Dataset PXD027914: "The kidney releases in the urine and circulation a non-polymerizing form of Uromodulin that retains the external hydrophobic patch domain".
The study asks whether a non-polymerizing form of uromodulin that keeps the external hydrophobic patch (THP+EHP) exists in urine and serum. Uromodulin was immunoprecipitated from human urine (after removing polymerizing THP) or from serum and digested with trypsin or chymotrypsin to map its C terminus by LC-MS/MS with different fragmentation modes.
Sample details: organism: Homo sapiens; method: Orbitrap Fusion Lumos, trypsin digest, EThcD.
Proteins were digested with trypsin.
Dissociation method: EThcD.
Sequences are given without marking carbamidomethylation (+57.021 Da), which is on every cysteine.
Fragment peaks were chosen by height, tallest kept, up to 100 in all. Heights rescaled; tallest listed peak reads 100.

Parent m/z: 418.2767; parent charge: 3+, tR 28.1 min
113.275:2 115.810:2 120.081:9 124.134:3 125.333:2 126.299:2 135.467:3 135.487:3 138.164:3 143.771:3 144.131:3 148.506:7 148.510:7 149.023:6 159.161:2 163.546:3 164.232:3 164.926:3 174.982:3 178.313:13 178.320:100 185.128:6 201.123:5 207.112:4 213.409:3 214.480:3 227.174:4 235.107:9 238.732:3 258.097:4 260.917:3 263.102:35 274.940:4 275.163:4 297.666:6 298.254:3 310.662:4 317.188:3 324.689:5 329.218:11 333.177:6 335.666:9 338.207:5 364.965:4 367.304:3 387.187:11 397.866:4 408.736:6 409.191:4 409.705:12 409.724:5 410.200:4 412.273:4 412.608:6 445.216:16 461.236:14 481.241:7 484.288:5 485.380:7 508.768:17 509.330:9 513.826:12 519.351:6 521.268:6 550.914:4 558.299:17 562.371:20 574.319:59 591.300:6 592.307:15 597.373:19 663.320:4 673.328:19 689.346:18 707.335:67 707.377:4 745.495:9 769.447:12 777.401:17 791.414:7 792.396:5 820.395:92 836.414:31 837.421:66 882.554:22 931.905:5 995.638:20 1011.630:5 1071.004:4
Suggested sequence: LILKYPHLKK [0.90]
Molecular formula: C62H105N15O12
Monoisotopic mass: 1251.8067 Da
Precursor error: +1.2 ppm
Share of listed intensity explained: 13%
Order not shown by the fragments: L3-K4, Y5-P6
Ion assignments: y8++ = 513.826, z4 = 509.330, z6 = 769.447, b2 = 227.174, c4 = 485.380, c6 = 745.495, c7 = 882.554, c8 = 995.638, c9++ = 562.371, z8+H = 1011.630, parent-H2O+++ = 412.273, parent-H2O+++ M+1 = 412.608